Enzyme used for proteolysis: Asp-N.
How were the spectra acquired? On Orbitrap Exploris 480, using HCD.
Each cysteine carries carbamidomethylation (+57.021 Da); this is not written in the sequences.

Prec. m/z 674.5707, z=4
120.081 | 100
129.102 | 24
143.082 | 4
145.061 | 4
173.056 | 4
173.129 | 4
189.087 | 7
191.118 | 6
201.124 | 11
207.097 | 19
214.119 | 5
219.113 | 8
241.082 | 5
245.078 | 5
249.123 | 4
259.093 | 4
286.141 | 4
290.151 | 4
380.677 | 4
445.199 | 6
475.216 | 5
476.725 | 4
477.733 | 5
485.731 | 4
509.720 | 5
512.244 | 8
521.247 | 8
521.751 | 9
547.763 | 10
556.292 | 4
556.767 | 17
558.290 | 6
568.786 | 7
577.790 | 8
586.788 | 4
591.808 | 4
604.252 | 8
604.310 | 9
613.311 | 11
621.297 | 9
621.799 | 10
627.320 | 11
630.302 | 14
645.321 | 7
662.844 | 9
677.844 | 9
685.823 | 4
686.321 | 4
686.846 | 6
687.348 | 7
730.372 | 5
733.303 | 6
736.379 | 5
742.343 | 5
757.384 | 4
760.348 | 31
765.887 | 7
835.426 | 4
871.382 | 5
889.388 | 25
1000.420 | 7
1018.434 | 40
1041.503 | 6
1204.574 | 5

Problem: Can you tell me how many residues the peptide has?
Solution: It contains 25 residues.

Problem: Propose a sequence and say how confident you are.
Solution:
#1 DGLKGSSDEEFAAALYHFNHSLVTS (99%)

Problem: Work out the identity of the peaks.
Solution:
- 120.081: Imm-F
- 143.082: int(AA)
- 145.061: a2
- 173.056: b2
- 173.129: int(SL-CO)
- 189.087: y2-H2O
- 191.118: int(FA-CO)
- 201.124: int(SL)
- 207.097: y2
- 214.119: int(AAA)
- 219.113: int(FA)
- 241.082: int(EE-H2O)
- 245.078: int(DE)
- 259.093: int(EE)
- 286.141: b3
- 290.151: int(FAA)
- 380.677: b8++
- 445.199: b9++
- 509.720: b10++
- 558.290: b6
- 645.321: b7
- 730.372: y13++
- 742.343: y20+++
- 757.384: y7
- 760.348: b8
- 765.887: y14++
- 871.382: b9-H2O
- 889.388: b9
- 1000.420: b10-H2O
- 1018.434: b10
- 1041.503: y9
- 1204.574: y10